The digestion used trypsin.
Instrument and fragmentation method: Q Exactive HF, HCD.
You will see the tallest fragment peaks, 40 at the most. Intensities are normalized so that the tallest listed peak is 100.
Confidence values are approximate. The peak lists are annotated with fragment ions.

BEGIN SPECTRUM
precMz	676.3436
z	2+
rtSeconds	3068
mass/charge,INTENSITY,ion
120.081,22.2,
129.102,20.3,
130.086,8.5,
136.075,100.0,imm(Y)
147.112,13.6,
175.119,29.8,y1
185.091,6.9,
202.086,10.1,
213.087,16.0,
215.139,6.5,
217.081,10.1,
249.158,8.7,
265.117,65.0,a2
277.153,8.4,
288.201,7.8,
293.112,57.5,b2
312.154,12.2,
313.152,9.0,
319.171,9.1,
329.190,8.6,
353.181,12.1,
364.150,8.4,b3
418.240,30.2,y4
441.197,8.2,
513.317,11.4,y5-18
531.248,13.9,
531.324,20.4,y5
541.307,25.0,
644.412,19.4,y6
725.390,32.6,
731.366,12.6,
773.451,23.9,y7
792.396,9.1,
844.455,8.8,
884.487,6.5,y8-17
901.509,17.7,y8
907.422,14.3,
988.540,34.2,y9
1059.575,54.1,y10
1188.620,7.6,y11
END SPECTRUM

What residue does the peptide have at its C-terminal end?
That is arginine (R).

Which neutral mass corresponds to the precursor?
Applying (m/z − 1.00728) × 2 yields 1350.673 Da.

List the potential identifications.
YEASQELLGSVR (prob. 99%)

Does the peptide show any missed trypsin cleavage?
No missed sites.